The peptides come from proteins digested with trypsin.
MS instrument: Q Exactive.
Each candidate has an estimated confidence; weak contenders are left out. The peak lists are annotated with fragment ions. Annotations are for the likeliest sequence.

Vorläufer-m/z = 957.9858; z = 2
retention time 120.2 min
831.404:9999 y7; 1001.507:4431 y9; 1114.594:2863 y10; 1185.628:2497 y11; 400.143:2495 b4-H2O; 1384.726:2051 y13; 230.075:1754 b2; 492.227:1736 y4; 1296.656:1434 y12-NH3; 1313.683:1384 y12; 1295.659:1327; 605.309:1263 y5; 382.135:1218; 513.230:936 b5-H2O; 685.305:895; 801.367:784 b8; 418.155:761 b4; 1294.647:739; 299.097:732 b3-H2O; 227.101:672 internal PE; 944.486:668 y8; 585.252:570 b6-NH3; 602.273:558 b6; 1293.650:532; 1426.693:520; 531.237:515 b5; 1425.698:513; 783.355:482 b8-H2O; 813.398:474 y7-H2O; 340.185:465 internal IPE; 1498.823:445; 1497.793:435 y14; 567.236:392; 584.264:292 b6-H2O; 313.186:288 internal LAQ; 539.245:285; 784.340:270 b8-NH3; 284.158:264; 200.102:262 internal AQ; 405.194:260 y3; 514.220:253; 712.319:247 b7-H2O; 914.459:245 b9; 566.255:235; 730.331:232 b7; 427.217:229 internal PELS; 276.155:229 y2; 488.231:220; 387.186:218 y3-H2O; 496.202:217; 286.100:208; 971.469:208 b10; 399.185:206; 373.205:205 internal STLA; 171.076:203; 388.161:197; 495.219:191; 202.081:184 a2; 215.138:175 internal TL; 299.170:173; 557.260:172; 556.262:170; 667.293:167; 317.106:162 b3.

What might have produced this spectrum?
NDSTLAQAIGIPELSEEK (confidence 0.99)

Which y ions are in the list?
y2, y3, y4, y5, y7, y8, y9, y10, y11, y12, y13 and y14.

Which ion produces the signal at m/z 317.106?
The peak at m/z 317.106 comes from b3, that is, the first 3 residues (NDS), charge 1+.

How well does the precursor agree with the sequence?
Computed m/z 957.9864, giving -0.6 ppm error.

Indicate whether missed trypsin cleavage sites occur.
Missed sites: 0.